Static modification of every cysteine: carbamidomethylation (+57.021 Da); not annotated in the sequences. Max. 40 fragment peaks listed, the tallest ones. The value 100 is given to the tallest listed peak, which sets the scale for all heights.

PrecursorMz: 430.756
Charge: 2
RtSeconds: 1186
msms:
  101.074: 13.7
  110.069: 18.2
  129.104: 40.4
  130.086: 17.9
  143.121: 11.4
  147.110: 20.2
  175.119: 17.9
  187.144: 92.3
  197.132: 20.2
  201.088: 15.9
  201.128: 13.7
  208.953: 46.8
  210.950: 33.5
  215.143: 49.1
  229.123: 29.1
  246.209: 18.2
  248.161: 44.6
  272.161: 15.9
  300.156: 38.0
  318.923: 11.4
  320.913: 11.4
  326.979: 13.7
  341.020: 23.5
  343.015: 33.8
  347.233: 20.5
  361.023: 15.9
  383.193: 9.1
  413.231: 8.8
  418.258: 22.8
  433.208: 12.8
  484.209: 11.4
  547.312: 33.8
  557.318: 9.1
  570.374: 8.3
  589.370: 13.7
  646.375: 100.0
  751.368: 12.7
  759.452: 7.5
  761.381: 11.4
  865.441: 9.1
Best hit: TLVEAVTK - 99%
Monoisotopic mass: 859.5015 Da; Matched intensity: 56%; Protein match: Phospholipid-transporting ATPase (LOC100345551, A0A5F9D210); Location: 460-467; Protein's organism: Oryctolagus cuniculus
Fragment matches:
147.110	y1
248.161	y2
347.233	y3
418.258	y4
547.312	y5
646.375	y6
759.452	y7
215.143	b2
129.104	y1-H2O
130.086	y1-NH3
197.132	b2-H2O
187.144	a2
201.088	int(EA)
272.161	int(AVT)
300.156	int(VEA)

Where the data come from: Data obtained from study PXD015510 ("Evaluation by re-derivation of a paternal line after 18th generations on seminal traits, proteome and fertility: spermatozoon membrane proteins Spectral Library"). Material from Oryctolagus cuniculus cuniculus was analysed. Sample conditions: strain: paternal line R; material: spermatozoa. Cleavage enzyme: trypsin. Spectra from TripleTOF 5600.